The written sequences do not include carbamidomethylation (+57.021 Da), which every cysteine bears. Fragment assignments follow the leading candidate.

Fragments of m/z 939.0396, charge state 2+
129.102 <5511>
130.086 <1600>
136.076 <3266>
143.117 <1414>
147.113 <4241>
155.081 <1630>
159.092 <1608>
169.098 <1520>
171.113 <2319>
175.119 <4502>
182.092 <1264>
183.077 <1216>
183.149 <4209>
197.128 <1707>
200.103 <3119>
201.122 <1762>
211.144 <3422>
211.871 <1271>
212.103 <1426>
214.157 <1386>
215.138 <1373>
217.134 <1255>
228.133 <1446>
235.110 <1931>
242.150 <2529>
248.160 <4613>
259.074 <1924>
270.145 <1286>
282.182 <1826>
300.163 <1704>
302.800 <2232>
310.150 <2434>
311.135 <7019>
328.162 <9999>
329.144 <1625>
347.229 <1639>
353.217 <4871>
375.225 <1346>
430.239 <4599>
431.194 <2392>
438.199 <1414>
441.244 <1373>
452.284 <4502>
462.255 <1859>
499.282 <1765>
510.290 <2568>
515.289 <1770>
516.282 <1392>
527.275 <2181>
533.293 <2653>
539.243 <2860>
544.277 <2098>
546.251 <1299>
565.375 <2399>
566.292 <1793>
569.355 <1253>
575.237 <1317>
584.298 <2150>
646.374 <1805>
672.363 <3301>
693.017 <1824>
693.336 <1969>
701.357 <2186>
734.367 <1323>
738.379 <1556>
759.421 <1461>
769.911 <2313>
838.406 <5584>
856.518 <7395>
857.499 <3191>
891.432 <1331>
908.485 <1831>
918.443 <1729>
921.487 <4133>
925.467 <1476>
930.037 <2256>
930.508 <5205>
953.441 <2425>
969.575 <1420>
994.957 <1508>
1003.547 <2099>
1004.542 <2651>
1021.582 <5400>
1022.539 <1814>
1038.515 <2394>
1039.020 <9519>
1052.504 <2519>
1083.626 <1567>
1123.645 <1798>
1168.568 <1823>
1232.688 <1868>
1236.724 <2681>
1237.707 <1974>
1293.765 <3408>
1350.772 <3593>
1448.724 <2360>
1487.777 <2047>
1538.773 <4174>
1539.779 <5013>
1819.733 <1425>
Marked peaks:
- 147.11: y1 +K
- 248.16: y2 +T
- 347.23: y3 +V
- 462.26: y4 +D
- 533.29: y5 +A
- 646.37: y6 +L
- 856.52: y8 +PL
- 1083.63: y10 +NI
- 1293.77: y12 +PL
- 527.28: b5
- 584.30: b6 +G
- 908.49: b9 +PLN
- 1021.58: b10 +I
- 129.10: y1-H2O
- 130.09: y1-NH3
- 515.29: y5-H2O
- 566.29: b6-H2O
- 1003.55: b10-H2O
- 1004.54: b10-NH3
- 143.12: a1
- 930.04: parent-H2O++
- 228.13: int(GGL)
- 510.29: int(PLLAD)
Candidates, best first:
- K[Acetyl]EGGLGPLNIPLLADVTK | speculative
- [Acetyl]-KEGGLGPLNIPLLADVTK | speculative
The peaks do not settle the modification site.
Observed mass: 1876.065 Da

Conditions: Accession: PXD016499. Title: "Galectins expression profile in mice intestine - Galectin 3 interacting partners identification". The sample was prepared from Mus musculus. The sample: strain: C57BL/6; material: jejunum enterocytes. Cleavage enzyme: trypsin. Fragmentation used: HCD.